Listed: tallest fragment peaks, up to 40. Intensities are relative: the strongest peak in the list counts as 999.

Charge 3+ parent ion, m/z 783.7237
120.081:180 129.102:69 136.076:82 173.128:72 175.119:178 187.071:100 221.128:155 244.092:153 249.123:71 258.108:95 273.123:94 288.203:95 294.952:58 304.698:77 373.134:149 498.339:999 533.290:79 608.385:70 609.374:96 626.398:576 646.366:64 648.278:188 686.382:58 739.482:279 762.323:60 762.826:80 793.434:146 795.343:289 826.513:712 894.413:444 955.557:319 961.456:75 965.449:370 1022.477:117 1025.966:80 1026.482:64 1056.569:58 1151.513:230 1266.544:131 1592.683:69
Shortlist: {"[Acetyl]-TFYGHFVAGEDQESIQPLLR": "99%"}
Modified residues: acetylation on the N-terminus; Precursor error: +2.4 ppm; Bonds covered: 14 of 19; Taxon: Homo sapiens; Neutral mass: 2348.149 Da
Annotated peaks:
120.081 180 imm. F
129.102 69 unknown
136.076 82 imm. Y
173.128 72 unknown
175.119 178 y1
187.071 100 int. GE
221.128 155 unknown
244.092 153 int. DQ
249.123 71 unknown
258.108 95 int. QE
273.123 94 b2-18
288.203 95 y2
294.952 58 unknown
304.698 77 unknown
373.134 149 int. EDQ
498.339 999 y4
533.290 79 unknown
608.385 70 unknown
609.374 96 y5-17
626.398 576 y5
646.366 64 unknown
648.278 188 b5
686.382 58 unknown
739.482 279 y6
762.323 60 b13^2
762.826 80 b13^2 M+1
793.434 146 unknown
795.343 289 b6
826.513 712 y7
894.413 444 b7
955.557 319 y8
961.456 75 unknown
965.449 370 b8
1022.477 117 b9
1025.966 80 unknown
1026.482 64 unknown
1056.569 58 unknown
1151.513 230 b10
1266.544 131 b11
1592.683 69 unknown

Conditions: In terms of species, the sample is from Homo sapiens. The data were collected using HCD fragmentation.